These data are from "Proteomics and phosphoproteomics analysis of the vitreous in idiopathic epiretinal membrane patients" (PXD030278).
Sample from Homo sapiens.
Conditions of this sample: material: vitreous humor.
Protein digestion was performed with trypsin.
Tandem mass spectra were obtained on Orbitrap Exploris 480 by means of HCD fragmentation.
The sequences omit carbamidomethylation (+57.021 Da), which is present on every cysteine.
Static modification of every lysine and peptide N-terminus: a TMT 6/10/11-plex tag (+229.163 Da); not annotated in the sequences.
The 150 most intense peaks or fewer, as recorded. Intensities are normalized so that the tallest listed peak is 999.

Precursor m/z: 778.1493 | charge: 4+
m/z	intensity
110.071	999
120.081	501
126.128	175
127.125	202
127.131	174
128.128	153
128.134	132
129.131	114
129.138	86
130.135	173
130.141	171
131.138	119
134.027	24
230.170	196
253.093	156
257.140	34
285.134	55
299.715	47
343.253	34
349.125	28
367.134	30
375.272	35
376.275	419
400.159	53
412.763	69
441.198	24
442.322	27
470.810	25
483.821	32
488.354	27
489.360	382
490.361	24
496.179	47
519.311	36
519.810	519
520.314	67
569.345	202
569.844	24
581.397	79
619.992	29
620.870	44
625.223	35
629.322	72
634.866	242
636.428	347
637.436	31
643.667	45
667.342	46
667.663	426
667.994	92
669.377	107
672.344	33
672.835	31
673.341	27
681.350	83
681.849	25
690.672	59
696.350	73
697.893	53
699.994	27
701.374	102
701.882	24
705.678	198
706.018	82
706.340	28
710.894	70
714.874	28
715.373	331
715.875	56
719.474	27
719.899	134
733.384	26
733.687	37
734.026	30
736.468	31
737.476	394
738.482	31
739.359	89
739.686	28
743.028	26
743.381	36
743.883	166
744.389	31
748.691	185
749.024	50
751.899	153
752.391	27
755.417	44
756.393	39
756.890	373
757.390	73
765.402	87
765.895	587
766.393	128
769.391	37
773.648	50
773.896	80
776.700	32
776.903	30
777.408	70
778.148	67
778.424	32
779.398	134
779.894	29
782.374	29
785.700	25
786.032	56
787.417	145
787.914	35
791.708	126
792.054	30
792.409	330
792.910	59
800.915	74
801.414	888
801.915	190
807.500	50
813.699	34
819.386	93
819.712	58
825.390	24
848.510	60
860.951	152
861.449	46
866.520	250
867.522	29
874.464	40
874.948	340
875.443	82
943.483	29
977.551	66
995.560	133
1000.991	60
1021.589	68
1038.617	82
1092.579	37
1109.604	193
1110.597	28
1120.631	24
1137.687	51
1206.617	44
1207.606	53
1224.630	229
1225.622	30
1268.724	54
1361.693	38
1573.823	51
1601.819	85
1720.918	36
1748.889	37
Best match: no peptide assigned